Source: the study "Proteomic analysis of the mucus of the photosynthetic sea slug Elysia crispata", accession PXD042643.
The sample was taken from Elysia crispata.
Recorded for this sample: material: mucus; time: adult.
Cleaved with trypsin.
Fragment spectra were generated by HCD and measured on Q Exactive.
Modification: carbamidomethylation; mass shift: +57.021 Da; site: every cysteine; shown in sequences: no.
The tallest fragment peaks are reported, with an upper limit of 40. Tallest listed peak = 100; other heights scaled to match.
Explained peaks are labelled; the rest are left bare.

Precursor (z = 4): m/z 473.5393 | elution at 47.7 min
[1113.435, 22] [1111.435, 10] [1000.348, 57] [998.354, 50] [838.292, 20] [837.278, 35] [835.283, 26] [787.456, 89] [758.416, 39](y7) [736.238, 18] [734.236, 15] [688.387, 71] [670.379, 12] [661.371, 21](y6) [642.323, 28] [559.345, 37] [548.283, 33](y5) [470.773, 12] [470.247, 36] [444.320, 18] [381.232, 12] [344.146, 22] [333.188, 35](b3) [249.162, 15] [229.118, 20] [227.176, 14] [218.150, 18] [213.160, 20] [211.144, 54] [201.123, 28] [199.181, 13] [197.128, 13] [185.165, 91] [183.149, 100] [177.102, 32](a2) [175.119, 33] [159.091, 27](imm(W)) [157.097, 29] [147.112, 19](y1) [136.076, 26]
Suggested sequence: GFKKPVLLLHPLGGWTK
Conf.: 0.90
Competing matches: none close
PTMs: none; Chemical formula: C93H147N23O19; Calculated monoisotopic mass: 1890.1244 Da; Precursor mass error: +2.0 ppm; Share of listed intensity explained: 16%; From protein: Uncharacterized protein (RRG08_062073, A0AAE0ZI26); Species: Elysia crispata; Neutral mass: 1890.128 Da